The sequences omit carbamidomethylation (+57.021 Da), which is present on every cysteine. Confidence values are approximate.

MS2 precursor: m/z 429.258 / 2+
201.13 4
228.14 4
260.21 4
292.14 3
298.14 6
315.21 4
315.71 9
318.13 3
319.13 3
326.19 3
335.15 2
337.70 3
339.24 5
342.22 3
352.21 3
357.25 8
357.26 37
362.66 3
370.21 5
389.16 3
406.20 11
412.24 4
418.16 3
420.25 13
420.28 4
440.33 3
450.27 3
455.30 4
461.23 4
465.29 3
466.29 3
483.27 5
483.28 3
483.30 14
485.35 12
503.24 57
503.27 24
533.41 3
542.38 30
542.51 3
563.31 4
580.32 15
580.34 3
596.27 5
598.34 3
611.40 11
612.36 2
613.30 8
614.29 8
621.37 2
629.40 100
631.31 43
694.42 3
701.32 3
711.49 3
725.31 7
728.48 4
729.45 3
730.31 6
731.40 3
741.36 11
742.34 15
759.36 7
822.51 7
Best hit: EVSGKPIK (confident)
Formula: C38H68N10O12
Theoretical neutral mass: 856.5018 Da
Intensity explained: 42%
From protein: Signal recognition particle subunit SRP54, chloroplastic (FFC, P37107)
Location: 339-346
Organism: Arabidopsis thaliana
Measured neutral mass: 856.501 Da
Residues the ladder does not order: P6-K8
Fragment assignments: a2 (201.13); b3-H2O (298.14); y6++ (315.21); y3-H2O (339.24); y3 (357.26); int. SGKP (370.21); p-H2O++ (420.25); b5-H2O (483.27); y4 (485.35); y5 (542.38); b6-H2O (580.32); y6-H2O (611.40); y6 (629.40); y7 (728.48)

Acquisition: Biological source: Arabidopsis thaliana. The sample: material: seedlings; time: 10 days; extract: anti-GFP immunoprecipitation. The digest was prepared with trypsin. Data were collected with CID fragmentation on timsTOF Pro.